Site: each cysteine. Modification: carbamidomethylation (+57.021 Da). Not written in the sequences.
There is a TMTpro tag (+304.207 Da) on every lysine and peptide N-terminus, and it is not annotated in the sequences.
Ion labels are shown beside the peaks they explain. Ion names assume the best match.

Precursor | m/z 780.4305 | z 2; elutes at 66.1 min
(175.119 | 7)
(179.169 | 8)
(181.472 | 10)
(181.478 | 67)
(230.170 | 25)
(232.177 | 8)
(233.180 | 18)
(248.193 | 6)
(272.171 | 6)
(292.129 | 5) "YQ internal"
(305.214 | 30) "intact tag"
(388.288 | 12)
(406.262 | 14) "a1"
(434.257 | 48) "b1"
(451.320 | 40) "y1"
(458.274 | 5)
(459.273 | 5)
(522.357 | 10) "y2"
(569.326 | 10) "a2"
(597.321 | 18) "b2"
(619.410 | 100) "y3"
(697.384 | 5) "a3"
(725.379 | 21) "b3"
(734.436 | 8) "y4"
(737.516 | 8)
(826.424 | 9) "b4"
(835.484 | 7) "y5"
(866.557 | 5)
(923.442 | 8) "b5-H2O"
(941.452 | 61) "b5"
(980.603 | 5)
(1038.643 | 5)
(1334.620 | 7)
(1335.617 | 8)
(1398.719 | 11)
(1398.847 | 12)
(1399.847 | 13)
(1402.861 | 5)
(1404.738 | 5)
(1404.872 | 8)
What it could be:
- EYQTDPAK 99%
Modified residues: only the fixed ones; Monoisotopic mass: 1558.8488 Da; Error: -1.5 ppm; Share of listed intensity explained: 59%; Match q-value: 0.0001; Measured neutral mass: 1558.846 Da; Residues the ladder does not order: none

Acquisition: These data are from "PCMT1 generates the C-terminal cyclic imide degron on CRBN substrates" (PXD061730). The study covers Homo sapiens and Mus musculus. Recorded for this sample: run type: fraction series; material: hippocampus; tmt channels: wild type and Crbn knockout mice (4 each); fraction: 14. Proteins were digested with trypsin. The instrument in this experiment was Orbitrap Eclipse; ions were fragmented by HCD.